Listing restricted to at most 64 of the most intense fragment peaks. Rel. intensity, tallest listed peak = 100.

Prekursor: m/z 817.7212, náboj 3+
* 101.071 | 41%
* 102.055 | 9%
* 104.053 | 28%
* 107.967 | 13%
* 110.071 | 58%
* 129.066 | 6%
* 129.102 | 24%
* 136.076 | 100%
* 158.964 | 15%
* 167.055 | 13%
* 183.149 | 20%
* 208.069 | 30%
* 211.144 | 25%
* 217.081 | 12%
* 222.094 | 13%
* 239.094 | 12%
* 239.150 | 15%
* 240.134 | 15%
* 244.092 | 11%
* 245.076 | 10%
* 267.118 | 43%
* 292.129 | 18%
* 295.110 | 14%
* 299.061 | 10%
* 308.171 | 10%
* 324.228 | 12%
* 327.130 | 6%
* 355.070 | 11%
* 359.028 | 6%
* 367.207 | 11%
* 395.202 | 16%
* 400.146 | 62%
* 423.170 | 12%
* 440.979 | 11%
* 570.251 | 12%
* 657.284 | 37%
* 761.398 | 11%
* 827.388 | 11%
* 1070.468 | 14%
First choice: MYQKPIIQSEYGADAVSGLHED (0.90)
Elemental formula: C107H163N27O37S | Mass error: -0.3 ppm | Intensity explained: 74% | Backbone bonds with an ion: 8 of 21
Annotated peaks: 101.071 [immonium Q], 102.055 [immonium E], 104.053 [immonium M], 110.071 [immonium H], 129.066 [internal GA], 136.076 [immonium Y], 183.149 [internal PI-CO], 211.144 [internal PI], 217.081 [internal SE], 244.092 [internal GAD], 245.076 [y2-H2O], 267.118 [a2], 292.129 [internal YQ], 295.110 [b2], 308.171 [internal GLH], 324.228 [internal PII], 395.202 [internal SGLH], 400.146 [y3], 423.170 [b3], 570.251 [y5], 657.284 [y6], 761.398 [b6], 827.388 [y8], 1070.468 [y11]

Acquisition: The material is from Rattus norvegicus. The sample: method: nanoLC-MS/MS, data-dependent acquisition, label-free. Proteins were proteolysed with trypsin.